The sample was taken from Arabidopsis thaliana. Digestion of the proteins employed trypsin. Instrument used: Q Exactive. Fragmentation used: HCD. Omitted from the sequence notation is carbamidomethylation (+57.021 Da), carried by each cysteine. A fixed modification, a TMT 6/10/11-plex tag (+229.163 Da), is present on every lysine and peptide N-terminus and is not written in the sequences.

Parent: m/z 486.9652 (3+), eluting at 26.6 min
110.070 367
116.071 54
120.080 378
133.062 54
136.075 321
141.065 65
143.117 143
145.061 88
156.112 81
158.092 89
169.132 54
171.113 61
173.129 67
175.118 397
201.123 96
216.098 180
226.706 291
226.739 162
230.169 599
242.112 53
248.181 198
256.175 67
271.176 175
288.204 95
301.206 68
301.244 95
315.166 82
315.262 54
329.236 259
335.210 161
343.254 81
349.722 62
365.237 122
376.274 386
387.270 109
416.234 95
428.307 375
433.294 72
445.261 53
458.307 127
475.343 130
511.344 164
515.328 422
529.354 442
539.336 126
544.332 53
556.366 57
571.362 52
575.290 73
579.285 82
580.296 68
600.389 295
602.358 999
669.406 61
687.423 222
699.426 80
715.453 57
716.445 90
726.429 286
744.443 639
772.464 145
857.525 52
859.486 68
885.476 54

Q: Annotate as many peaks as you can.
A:
m/z 175.118: y1
m/z 288.204: y2
m/z 387.270: y3
m/z 458.307: y4
m/z 515.328: y5
m/z 602.358: y6
m/z 715.453: y7
m/z 772.464: y8
m/z 859.486: y9
m/z 329.236: b1
m/z 428.307: b2
m/z 529.354: b3
m/z 600.389: b4
m/z 687.423: b5
m/z 744.443: b6
m/z 857.525: b7
m/z 158.092: y1-NH3
m/z 271.176: y2-NH3
m/z 511.344: b3-H2O
m/z 669.406: b5-H2O
m/z 726.429: b6-H2O
m/z 301.244: a1
m/z 716.445: a6
m/z 143.117: internal GL-CO
m/z 145.061: internal SG
m/z 171.113: internal GL
m/z 173.129: internal VT-CO
m/z 201.123: internal VT
m/z 216.098: internal ASG
m/z 315.166: internal GLSG
m/z 230.169: tag ion

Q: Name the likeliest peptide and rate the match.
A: VVTASGLSGAVIR (very high, 99%)

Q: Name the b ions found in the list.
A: b1, b2, b3, b4, b5, b6 and b7.

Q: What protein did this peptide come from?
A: Peroxisomal membrane 22 kDa (Mpv17/PMP22) family protein (AXX17_At5g19670, A0A178UCS7), residues 186 to 198; it is shared, with other genes numbering 3.

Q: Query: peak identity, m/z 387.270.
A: m/z 387.270, ion y3, the last 3 residues (VIR), charge 1+.